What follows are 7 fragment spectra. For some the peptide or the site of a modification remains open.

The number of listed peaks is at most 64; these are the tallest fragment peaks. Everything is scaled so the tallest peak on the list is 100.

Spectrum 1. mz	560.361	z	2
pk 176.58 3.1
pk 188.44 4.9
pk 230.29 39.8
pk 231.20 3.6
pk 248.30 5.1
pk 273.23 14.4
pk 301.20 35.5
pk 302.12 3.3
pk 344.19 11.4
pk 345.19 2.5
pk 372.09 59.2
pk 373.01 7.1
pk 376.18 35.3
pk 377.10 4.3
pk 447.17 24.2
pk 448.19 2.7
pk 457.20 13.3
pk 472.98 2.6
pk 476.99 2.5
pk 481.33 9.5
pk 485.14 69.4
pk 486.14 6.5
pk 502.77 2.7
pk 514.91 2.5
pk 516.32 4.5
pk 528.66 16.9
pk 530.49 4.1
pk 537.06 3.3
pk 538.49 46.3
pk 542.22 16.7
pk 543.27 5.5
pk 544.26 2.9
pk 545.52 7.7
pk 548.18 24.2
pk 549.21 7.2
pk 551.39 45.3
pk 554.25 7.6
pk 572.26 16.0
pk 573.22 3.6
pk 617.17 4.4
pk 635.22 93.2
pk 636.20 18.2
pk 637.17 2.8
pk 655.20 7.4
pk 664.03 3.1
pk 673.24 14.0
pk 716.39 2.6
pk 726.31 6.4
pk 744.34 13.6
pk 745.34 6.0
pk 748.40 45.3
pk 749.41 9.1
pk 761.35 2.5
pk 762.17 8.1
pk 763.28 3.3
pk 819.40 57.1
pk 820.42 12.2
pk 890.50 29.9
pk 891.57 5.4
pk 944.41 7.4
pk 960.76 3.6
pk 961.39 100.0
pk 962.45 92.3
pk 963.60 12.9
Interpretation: [TMT6plex]-AAISTAK[TMT6plex]
Match confidence: 0.98
Peptide ends: one end was not made by the enzyme
Annotation: 273.23 -> a1, 301.20 -> b1, 344.19 -> a2, 372.09 -> b2, 373.01 -> b2 13C, 376.18 -> y1, 377.10 -> y1 13C, 447.17 -> y2, 448.19 -> y2 13C, 457.20 -> a3, 485.14 -> b3, 486.14 -> b3 13C, 548.18 -> y3, 549.21 -> y3 13C, 551.39 -> precursor-H2O++, 554.25 -> b4-H2O, 572.26 -> b4, 573.22 -> b4 13C, 617.17 -> y4-H2O, 635.22 -> y4, 636.20 -> y4 13C, 655.20 -> b5-H2O, 673.24 -> b5, 726.31 -> b6-H2O, 744.34 -> b6, 745.34 -> b6 13C, 748.40 -> y5, 749.41 -> y5 13C, 819.40 -> y6, 820.42 -> y6 13C

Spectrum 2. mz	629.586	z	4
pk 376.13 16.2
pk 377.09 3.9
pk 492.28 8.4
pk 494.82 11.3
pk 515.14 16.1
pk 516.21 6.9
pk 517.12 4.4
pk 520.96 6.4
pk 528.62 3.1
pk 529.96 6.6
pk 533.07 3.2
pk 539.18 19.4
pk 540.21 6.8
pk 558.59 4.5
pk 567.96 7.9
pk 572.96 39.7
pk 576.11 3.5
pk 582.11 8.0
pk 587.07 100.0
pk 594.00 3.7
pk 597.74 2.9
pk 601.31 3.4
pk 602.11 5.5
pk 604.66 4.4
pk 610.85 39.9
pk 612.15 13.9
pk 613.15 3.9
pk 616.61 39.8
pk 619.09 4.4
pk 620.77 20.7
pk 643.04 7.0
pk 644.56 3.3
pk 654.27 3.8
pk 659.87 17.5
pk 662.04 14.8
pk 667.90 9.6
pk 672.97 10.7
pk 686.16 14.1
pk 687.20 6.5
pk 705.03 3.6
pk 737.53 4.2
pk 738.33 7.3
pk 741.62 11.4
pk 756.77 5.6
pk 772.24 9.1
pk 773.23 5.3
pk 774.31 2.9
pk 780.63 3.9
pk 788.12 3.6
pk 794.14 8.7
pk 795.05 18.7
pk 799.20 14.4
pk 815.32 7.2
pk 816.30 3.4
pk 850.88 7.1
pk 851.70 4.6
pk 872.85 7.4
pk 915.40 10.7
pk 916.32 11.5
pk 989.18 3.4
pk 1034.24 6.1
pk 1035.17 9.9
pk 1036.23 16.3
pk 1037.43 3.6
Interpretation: unidentified

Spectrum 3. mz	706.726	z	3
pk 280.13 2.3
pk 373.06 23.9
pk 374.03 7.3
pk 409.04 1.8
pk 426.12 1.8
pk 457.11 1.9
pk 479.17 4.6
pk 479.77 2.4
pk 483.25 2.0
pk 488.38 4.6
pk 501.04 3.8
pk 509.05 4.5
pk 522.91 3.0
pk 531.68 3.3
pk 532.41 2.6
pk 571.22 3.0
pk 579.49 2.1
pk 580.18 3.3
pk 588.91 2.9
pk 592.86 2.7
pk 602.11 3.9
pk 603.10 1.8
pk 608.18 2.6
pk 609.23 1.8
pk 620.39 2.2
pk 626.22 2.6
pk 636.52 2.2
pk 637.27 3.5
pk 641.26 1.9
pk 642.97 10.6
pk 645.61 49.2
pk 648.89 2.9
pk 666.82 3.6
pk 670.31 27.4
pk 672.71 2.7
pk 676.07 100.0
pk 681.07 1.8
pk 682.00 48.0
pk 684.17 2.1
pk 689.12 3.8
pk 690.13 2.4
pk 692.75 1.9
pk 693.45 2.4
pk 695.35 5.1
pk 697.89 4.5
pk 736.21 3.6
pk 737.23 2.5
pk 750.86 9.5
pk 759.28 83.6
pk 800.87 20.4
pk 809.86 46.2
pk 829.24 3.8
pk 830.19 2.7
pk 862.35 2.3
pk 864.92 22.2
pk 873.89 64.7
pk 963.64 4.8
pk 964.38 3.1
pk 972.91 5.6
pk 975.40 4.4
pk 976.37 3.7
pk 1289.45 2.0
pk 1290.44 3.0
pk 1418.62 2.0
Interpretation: [TMT6plex]-LLDFGSLSNLQVTQPTVG
Match confidence: 0.90
Peptide ends: one end was not made by the enzyme
Annotation: 373.06 -> y4, 374.03 -> y4 13C, 501.04 -> y5, 571.22 -> b3, 588.91 -> b9++, 602.11 -> y6, 603.10 -> y6 13C, 645.61 -> b10++, 684.17 -> y7-NH3, 759.28 -> b12++, 800.87 -> b13-H2O++ or b13-NH3++, 809.86 -> b13++, 829.24 -> y8, 862.35 -> b6, 864.92 -> b14-NH3++ or b14-H2O++, 873.89 -> b14++, 975.40 -> b7

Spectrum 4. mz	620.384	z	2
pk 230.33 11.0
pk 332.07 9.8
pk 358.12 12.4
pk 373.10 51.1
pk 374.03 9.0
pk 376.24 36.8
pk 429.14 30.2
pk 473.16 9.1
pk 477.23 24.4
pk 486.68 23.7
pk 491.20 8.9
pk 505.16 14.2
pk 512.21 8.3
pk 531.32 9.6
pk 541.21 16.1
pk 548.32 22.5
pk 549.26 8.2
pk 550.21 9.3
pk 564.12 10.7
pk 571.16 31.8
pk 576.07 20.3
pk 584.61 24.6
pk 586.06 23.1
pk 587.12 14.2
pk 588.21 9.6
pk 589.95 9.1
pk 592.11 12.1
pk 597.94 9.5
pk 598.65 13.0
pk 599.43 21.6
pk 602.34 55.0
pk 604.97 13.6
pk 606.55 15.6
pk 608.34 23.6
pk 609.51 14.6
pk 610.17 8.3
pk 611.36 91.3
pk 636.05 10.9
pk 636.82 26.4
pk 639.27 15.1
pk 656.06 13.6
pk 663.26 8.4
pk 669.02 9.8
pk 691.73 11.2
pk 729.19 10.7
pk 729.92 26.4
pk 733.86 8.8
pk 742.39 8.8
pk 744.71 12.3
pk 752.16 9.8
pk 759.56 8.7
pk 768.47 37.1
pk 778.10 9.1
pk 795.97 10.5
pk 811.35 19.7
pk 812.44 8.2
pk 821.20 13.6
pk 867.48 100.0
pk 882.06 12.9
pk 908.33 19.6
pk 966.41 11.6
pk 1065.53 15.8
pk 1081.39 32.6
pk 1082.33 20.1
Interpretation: [TMT6plex]-GAAPIIDVVR
Match confidence: 0.99
Peptide ends: one end was not made by the enzyme
Annotation: 358.12 -> b2, 373.10 -> y3, 374.03 -> y3 13C, 429.14 -> b3, 477.23 -> y9++, 611.36 -> precursor-H2O++, 639.27 -> b5, 811.35 -> y7, 812.44 -> y7 13C, 867.48 -> b7, 966.41 -> b8, 1065.53 -> b9

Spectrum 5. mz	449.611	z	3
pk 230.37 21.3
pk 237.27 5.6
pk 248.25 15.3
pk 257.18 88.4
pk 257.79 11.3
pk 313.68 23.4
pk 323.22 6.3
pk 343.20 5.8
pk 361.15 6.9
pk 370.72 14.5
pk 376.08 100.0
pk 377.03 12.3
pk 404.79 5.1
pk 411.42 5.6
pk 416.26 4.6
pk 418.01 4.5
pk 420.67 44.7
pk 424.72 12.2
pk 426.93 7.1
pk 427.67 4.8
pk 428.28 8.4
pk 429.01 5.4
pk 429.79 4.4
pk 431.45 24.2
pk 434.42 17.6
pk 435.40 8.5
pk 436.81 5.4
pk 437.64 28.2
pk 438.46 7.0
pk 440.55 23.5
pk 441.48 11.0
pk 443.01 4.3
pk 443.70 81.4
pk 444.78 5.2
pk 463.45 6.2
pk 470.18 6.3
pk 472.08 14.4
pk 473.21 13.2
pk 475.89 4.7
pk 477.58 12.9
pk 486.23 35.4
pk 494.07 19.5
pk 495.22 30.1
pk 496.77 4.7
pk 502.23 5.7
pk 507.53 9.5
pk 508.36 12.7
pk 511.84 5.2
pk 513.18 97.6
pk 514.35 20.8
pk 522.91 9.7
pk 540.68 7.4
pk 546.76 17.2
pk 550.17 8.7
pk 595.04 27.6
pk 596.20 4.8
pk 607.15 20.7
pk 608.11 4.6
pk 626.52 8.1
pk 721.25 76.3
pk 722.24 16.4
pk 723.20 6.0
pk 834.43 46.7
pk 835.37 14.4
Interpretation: [TMT6plex]-YTINIHK[TMT6plex]
Match confidence: 0.99
Peptide ends: one end was not made by the enzyme
Annotation: 257.18 -> y2++, 313.68 -> y3++, 361.15 -> b4++, 370.72 -> y4++, 376.08 -> y1, 377.03 -> y1 13C, 443.70 -> precursor-H2O+++, 486.23 -> b6++, 494.07 -> b2, 495.22 -> y2-H2O, 513.18 -> y2, 514.35 -> y2 13C, 607.15 -> b3, 608.11 -> b3 13C, 721.25 -> b4, 722.24 -> b4 13C, 834.43 -> b5, 835.37 -> b5 13C

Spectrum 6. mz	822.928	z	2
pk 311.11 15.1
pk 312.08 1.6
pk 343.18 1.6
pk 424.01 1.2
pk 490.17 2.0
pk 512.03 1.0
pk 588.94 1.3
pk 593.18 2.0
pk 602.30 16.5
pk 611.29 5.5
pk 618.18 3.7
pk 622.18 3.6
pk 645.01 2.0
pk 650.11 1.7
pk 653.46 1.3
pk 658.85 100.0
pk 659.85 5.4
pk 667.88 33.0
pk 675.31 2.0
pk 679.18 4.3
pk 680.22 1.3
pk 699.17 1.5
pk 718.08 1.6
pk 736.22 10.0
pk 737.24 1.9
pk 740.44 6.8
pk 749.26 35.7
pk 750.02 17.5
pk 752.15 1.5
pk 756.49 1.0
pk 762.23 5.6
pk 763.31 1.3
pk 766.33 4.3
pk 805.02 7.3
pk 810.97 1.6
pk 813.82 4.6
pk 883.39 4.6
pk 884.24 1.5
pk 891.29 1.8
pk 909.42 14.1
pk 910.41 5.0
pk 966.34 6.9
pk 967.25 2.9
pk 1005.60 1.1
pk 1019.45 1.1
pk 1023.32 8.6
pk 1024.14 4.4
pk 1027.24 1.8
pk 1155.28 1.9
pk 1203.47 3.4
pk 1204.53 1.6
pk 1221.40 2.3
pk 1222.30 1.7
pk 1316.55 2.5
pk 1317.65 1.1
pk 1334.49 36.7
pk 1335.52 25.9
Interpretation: [TMT6plex]-IFQGSFGGPTLYE
Match confidence: 0.99
Peptide ends: one end was not made by the enzyme
Annotation: 311.11 -> y2, 490.17 -> b2, 618.18 -> b3, 622.18 -> y5, 675.31 -> b4, 679.18 -> y6, 680.22 -> y6 13C, 736.22 -> y7, 737.24 -> y7 13C, 762.23 -> b5, 763.31 -> b5 13C, 813.82 -> precursor-H2O++, 883.39 -> y8, 884.24 -> y8 13C, 909.42 -> b6, 910.41 -> b6 13C, 966.34 -> b7, 967.25 -> b7 13C, 1023.32 -> b8, 1024.14 -> b8 13C, 1203.47 -> b10-H2O, 1221.40 -> b10, 1222.30 -> b10 13C, 1316.55 -> b11-H2O, 1334.49 -> b11, 1335.52 -> b11 13C

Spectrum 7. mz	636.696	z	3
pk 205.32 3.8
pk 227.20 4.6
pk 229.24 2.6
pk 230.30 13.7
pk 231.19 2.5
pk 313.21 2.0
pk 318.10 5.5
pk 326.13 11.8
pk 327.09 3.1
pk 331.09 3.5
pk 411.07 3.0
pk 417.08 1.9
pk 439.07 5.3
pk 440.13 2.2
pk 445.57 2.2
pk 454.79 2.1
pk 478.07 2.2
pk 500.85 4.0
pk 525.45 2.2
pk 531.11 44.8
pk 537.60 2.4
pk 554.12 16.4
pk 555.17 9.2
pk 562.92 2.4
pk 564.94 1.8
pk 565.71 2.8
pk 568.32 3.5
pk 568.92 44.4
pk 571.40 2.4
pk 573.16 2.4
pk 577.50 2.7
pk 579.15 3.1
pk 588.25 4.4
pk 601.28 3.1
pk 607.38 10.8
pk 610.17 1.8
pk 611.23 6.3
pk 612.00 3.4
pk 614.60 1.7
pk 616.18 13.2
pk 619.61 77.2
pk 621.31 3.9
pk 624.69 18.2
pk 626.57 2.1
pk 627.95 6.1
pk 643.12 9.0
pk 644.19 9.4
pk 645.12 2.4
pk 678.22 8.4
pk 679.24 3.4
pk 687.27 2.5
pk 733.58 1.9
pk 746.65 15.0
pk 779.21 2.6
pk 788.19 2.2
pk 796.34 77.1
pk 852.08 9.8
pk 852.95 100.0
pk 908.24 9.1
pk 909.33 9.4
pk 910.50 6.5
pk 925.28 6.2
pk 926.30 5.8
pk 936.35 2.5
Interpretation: [TMT6plex]-TFTVTEK[TMT6plex]PEVIDA
Match confidence: 0.99
Peptide ends: one end was not made by the enzyme
Annotation: 318.10 -> y3, 331.09 -> b1, 417.08 -> y4, 478.07 -> b2, 500.85 -> y7++, 579.15 -> b3, 616.18 -> y9++, 624.69 -> b7-NH3++ or b7-H2O++, 643.12 -> y6, 678.22 -> b4, 679.24 -> b4 13C, 746.65 -> b9++, 779.21 -> b5, 796.34 -> b10++, 852.95 -> b11++, 908.24 -> b6

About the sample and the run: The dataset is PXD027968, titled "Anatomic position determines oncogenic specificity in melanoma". Taxonomy: Homo sapiens. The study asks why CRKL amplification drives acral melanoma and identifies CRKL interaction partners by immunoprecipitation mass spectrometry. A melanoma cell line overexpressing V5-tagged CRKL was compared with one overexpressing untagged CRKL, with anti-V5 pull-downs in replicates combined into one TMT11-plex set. Experimental condition: strain: WM3918; material: melanoma cells; genotype: CRKL overexpression; extract: anti-V5 immunoprecipitation; multiplexed groups: V5-tagged CRKL bait (6 replicates) and untagged CRKL control (5 replicates). The protease here was trypsin. Run on Orbitrap Fusion Lumos, fragmented with CID. Fragment tolerance: 0.5 m/z.